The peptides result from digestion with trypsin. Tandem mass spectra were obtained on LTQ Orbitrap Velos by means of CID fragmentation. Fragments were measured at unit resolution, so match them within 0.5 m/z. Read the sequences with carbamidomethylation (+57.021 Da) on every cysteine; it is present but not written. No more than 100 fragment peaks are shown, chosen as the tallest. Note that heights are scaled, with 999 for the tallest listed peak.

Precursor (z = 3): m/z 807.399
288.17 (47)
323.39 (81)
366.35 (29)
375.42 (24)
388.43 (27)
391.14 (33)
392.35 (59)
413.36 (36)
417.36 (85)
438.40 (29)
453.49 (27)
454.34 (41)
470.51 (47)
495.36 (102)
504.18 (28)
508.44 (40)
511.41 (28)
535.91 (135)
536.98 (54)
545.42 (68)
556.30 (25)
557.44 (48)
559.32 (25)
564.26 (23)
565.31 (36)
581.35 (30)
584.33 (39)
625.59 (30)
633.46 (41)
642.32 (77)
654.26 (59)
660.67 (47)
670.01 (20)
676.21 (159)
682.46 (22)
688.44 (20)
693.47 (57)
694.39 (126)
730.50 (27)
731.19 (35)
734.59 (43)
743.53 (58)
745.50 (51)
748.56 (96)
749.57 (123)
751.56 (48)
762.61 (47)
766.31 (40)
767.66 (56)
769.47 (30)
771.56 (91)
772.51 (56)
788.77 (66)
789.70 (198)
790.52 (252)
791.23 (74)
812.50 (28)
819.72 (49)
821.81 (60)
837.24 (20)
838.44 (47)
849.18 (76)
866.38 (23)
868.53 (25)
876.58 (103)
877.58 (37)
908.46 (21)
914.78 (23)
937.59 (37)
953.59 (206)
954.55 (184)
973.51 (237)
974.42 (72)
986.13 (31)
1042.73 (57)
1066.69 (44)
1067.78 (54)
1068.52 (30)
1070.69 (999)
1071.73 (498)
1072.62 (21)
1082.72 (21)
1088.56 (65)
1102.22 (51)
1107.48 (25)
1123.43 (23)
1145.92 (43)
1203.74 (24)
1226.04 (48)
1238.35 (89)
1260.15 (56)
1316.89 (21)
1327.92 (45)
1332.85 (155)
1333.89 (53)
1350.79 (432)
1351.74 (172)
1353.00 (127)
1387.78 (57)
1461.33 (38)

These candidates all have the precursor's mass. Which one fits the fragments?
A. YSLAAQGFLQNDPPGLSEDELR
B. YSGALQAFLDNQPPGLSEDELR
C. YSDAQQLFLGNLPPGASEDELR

C. Per candidate, the matched b and y ions number 6 for A, 7 for B and 17 for C.

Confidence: 0.99
Labelled peaks: [(417.36, "y3"), (748.56, "y6"), (876.58, "y8"), (973.51, "y9"), (1070.69, "y10"), (535.91, "y10^2"), (734.59, "y14^2"), (366.35, "b3"), (565.31, "b5"), (693.47, "b6"), (953.59, "b8"), (1066.69, "b9"), (1350.79, "b12"), (676.21, "b12^2"), (730.50, "y6-18"), (1332.85, "b12-18"), (877.58, "y8 13C"), (974.42, "y9 13C"), (1071.73, "y10 13C"), (1333.89, "b12-18 13C"), (1351.74, "b12 13C")]